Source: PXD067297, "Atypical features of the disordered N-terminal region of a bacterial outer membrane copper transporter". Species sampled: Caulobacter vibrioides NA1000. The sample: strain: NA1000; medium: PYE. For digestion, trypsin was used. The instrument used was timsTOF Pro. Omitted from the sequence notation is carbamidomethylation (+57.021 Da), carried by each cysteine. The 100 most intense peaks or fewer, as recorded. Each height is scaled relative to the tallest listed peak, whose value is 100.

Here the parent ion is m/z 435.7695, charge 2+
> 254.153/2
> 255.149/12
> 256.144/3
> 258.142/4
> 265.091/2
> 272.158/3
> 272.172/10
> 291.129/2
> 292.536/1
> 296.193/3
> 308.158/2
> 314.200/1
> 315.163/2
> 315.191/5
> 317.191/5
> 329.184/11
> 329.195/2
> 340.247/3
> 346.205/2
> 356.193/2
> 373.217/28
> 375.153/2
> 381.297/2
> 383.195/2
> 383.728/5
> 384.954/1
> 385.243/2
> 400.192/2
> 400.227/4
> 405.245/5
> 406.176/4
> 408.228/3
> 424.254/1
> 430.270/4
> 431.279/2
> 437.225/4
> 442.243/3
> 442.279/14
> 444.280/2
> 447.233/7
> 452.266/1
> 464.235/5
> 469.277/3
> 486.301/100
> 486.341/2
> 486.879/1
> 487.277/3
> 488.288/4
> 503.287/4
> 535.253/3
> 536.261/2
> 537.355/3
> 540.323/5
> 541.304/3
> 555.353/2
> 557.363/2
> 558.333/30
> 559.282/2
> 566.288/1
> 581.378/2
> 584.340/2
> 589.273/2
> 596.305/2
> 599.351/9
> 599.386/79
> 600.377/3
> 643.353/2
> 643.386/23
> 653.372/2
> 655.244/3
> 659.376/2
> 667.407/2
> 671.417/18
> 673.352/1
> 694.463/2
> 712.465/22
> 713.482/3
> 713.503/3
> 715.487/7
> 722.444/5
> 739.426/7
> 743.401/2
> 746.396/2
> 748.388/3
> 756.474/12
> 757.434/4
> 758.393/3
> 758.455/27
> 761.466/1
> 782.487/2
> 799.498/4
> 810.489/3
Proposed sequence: ASLIITPR, almost certain
Modifications: none | Molecular formula: C39H71N11O11 | Theoretical neutral mass: 869.5335 Da | Bond coverage: 6 of 7 | Species: Caulobacter vibrioides | Neutral mass: 869.524 Da | Order taken from the database: P7-R8
Assignments: 254.153 b3-H2O; 255.149 y2-NH3; 272.158 b3; 272.172 y2; 356.193 y3-NH3; 373.217 y3; 385.243 b4; 469.277 y4-NH3; 486.301 y4; 581.378 y5-H2O; 599.386 y5; 694.463 y6-H2O; 712.465 y6; 782.487 y7-NH3; 799.498 y7